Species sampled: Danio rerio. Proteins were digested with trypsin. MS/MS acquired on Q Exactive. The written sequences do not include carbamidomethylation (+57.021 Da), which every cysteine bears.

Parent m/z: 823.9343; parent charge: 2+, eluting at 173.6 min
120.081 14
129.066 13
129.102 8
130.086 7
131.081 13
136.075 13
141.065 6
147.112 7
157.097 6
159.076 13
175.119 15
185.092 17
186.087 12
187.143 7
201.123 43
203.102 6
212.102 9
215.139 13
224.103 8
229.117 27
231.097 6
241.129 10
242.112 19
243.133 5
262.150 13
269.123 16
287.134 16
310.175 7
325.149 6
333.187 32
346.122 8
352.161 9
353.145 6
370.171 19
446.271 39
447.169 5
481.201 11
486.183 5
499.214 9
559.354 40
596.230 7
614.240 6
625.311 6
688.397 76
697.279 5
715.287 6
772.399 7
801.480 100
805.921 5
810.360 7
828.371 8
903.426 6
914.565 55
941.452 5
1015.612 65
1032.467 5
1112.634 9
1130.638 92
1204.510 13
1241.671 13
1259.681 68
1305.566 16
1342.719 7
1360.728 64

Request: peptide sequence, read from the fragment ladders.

Precursor m/z 823.9343, charge 2+, neutral mass 1645.854 Da.

y ions in order from the C-terminus, measured from water plus a proton (19.018):
y1 175.119: +156.101 = R
y2 262.150: +87.031 = S
y3 333.187: +71.037 = A
y4 446.271: +113.084 = L/I
y5 559.354: +113.083 = L/I
y6 688.397: +129.043 = E
y7 801.480: +113.083 = L/I
y8 914.565: +113.085 = L/I
y9 1015.612: +101.047 = T
y10 1130.638: +115.026 = D
y11 1259.681: +129.043 = E
y12 1360.728: +101.047 = T
MH+ exceeds the last y ion by 286.13, corresponding to a gap, left open

b series, reading in from the N-terminus, initial value a proton (1.007):
b 129.066: +128.059 = tentatively Q, or A + G, order unknown
b 186.087: +57.021 = G
b 287.134: +101.047 = T

These steps get as far as <gap 128.059>GTTEDTLLELLASR, leaving the gaps open. Any L could be I.

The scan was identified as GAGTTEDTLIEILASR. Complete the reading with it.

128.059: GA, 128.059 by calculation
The whole peptide comes to 1645.852 Da, against 1645.854 measured.

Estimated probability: 0.99
Explained peaks:
y1	175.119
y2	262.150
y3	333.187
y4	446.271
y5	559.354
y6	688.397
y7	801.480
y8	914.565
y9	1015.612
y10	1130.638
y11	1259.681
y12	1360.728
b2	129.066
b3	186.087
b4	287.134
y10-H2O	1112.634
y11-H2O	1241.671
y12-H2O	1342.719
b4-H2O	269.123
b5-H2O	370.171
b6-H2O	499.214
b7-H2O	614.240
b8-H2O	715.287
b9-H2O	828.371
b10-H2O	941.452
int(GT-CO)	131.081
int(GT-H2O)	141.065
int(GT)	159.076
int(TT-H2O)	185.092
int(TL-CO)	187.143
int(TT)	203.102
int(TL)	215.139
int(TE)	231.097
int(IE)	243.133
int(TED)	346.122
int(TTED)	447.169